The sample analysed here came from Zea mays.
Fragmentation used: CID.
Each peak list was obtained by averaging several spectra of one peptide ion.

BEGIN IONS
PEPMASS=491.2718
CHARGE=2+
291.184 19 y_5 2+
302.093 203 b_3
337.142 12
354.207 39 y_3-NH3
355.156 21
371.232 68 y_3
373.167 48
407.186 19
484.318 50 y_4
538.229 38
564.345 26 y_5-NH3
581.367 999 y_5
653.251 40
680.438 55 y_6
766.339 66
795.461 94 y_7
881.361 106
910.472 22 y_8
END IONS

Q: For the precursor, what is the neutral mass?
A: 980.529 Da, i.e. (m/z − 1.00728) × 2.

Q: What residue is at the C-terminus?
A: Arginine (R)

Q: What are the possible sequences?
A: ADDVPLPVR
Confidence: 0.99

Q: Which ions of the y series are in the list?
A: y3, y4, y5, y6, y7 and y8.

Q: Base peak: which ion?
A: The peak at m/z 581.367 is assigned to y_5, which represents the last 5 residues (PLPVR), charge 1+.

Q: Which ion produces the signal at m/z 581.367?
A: m/z 581.367 is y_5: the last 5 residues (PLPVR), charge 1+.